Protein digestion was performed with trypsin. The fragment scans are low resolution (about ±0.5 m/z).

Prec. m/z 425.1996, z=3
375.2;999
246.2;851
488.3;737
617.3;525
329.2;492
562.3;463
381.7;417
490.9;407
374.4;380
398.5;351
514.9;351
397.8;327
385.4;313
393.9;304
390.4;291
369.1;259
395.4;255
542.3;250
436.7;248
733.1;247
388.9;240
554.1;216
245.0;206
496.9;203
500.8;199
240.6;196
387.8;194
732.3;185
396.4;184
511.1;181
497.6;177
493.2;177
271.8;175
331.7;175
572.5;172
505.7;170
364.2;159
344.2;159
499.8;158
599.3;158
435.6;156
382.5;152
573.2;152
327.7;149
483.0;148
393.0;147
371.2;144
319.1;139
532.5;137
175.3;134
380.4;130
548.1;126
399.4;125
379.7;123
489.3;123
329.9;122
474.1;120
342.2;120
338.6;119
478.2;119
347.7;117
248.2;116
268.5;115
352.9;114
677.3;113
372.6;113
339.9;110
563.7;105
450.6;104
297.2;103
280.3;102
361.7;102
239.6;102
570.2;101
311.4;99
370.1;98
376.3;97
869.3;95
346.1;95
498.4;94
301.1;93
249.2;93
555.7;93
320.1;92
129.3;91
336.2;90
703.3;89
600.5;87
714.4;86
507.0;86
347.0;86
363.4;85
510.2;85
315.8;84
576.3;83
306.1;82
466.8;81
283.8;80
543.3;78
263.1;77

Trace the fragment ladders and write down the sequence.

Neutral mass 1272.577 Da (precursor m/z 425.1996, 3+).

y series, read from the C-terminus, beginning at water plus a proton (19.018):
y1 175.3: +156.3 = R
y2 246.2: +70.9 = A
y3 375.2: +129.0 = E
y4 488.3: +113.1 = L/I
y5 617.3: +129.0 = E
y6 732.3: +115.0 = D
y7 869.3: +137.0 = H
Last y ion to whole peptide (MH+): 404.3 = an unread stretch

The steps fix [gap 404.3]HDELEAR, where a mass stands for residues that they leave open. Leu and Ile weigh the same, so both are written L.

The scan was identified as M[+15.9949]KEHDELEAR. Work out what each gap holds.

404.3 = M[+15.9949]KE (calculated 404.173)
Whole peptide: calculated 1272.577 Da, measured 1272.577.

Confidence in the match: near certain, 99%
What each peak is: 175.3 [y1] | 246.2 [y2] | 329.2 [b5^2] | 375.2 [y3] | 376.3 [y3 iso1] | 393.9 [b6^2] | 488.3 [y4] | 489.3 [y4 iso1] | 499.8 [y8^2] | 514.9 [b8^2] | 542.3 [b4] | 543.3 [b4 iso1] | 617.3 [y5] | 732.3 [y6] | 869.3 [y7]